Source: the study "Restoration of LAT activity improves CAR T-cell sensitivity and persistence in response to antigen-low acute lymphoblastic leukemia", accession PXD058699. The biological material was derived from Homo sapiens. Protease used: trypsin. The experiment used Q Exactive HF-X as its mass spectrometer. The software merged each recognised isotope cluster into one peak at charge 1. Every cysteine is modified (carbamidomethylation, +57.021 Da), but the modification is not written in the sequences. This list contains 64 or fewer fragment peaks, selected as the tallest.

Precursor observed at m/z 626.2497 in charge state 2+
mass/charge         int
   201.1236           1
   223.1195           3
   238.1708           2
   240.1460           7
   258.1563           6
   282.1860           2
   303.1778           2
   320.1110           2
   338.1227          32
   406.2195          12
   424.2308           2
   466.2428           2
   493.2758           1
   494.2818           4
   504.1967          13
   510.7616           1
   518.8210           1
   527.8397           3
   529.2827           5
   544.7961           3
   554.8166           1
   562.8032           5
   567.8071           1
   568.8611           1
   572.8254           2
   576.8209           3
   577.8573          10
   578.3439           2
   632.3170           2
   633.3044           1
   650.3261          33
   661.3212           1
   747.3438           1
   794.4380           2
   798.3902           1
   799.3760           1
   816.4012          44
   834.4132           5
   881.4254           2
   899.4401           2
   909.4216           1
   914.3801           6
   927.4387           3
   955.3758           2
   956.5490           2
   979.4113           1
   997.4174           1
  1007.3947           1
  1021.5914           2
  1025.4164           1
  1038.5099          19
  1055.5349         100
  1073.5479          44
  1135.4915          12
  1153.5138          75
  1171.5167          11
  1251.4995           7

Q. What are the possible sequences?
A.
- RT[+79.9663]PS[+79.9663]PSYQR	0.99

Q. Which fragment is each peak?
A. 240.1460 (b2-H3PO4+); 303.1778 (y2+); 320.1110 (b2-H2O+); 338.1227 (b2+); 466.2428 (y3+); 504.1967 (b4-H3PO4+); 632.3170 (y5-H2O+); 633.3044 (y5-NH3+); 650.3261 (y5+); 816.4012 (y7-H3PO4+); 914.3801 (y7+); 979.4113 (b8-H3PO4+); 997.4174 (y8-H3PO4+); 1251.4995 (p+)

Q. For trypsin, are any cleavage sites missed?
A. Missed cleavages: 1; C-terminal to R1.